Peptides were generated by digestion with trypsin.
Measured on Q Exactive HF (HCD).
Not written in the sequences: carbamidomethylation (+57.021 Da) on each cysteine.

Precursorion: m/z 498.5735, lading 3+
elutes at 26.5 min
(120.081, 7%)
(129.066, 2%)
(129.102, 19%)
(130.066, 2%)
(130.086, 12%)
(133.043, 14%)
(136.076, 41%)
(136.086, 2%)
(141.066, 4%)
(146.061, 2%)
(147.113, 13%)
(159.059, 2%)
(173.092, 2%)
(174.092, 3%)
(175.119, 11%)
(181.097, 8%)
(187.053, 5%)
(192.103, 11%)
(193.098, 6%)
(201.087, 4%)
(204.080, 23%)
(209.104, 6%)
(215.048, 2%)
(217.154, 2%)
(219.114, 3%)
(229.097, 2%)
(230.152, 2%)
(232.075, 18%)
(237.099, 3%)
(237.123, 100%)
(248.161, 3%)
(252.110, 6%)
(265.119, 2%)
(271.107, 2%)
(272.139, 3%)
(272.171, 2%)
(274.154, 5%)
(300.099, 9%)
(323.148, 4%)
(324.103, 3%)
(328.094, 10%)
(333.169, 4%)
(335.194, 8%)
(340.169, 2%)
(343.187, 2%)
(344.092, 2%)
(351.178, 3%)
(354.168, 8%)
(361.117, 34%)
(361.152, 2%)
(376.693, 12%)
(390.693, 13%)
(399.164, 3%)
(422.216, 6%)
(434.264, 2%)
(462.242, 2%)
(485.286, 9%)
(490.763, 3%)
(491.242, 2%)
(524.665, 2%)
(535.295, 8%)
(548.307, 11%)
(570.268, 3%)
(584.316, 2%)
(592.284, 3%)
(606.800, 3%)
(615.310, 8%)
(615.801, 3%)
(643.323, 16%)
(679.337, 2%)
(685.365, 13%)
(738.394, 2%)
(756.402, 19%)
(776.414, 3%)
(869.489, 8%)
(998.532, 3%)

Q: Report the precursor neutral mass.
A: It is 1492.699 Da, since (m/z − 1.00728) × 3 gives that value.

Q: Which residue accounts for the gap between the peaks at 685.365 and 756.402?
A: Observed difference: 71.037. Matching residue: alanine (A). Residue mass: 71.037.

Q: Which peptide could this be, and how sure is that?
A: TYCAEIAHNVSTK
P(correct): 99%

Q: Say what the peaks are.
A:
ion	m/z
y1-H2O	129.102
y1-NH3	130.086
imm. C(cam)	133.043
imm. Y	136.076
y1	147.113
internal AE-CO	173.092
internal AE	201.087
internal CA-CO	204.080
internal AH	209.104
y2-H2O	230.152
internal CA	232.075
a2	237.123
y2	248.161
internal HN	252.110
b2	265.119
internal AHN	323.148
internal YC	324.103
y3	335.194
y6^2+	343.187
internal HNV	351.178
internal CAE	361.117
internal AHNV	422.216
y4	434.264
y9-H2O^2+	490.763
y10^2+	535.295
y5	548.307
y11^2+	615.310
y6	685.365
y7-H2O	738.394
y7	756.402
y8	869.489
y9	998.532

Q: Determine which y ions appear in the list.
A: y1, y2, y3, y4, y5, y6, y7, y8, y9, y10 and y11.